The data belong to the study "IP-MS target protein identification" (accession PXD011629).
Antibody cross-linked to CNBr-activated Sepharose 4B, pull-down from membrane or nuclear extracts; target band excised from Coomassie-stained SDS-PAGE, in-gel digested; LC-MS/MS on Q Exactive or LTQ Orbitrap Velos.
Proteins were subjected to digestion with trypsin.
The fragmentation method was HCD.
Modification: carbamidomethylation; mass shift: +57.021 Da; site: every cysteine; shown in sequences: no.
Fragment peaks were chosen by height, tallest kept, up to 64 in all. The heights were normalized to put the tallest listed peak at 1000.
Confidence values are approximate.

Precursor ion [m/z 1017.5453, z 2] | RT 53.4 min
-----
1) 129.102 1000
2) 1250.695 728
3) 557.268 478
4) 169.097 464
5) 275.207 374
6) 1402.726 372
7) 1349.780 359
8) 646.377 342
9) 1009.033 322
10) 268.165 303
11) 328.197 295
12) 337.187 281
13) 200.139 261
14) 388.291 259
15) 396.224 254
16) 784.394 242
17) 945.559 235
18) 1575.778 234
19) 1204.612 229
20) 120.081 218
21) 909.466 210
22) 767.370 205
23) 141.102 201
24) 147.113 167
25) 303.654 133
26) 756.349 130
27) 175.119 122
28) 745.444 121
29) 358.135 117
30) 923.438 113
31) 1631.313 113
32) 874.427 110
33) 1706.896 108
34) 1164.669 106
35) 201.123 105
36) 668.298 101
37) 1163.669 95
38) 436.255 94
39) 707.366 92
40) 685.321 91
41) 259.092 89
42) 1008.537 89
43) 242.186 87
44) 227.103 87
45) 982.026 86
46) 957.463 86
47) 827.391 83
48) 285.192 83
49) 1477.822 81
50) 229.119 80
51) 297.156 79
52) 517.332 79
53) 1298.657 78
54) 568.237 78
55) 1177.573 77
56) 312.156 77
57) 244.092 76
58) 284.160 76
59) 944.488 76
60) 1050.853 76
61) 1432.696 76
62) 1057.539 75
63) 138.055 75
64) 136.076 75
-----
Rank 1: AKQNDQVSFASLVEELKK
Conf.: 0.99
Modifications: none | Molecular formula: C89H148N24O30 | Calculated monoisotopic mass: 2033.0793 Da | Error: -1.6 ppm | Bonds covered: 14 of 17 | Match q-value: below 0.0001 | Organism: Homo sapiens
Assignments:
y1 147.113
y2 275.207
y3 388.291
y4 517.332
y5 646.377
y6 745.444
y8 945.559
y10 1163.669
y11 1250.695
y13 1477.822
y15 1706.896
y17^2+ 982.026
b2 200.139
b3 328.197
b5 557.268
b6 685.321
b7 784.394
b17^2+ 944.488
y1-H2O 129.102
y16-NH3^2+ 909.466
b6-NH3 668.298
b7-NH3 767.370
p-H2O^2+ 1008.537
p-NH3^2+ 1009.033
int(SL) 201.123
int(VE) 229.119
int(LK) 242.186
int(DQ) 244.092
int(EE) 259.092
int(QND) 358.135
F immonium 120.081
y10 M+1 1164.669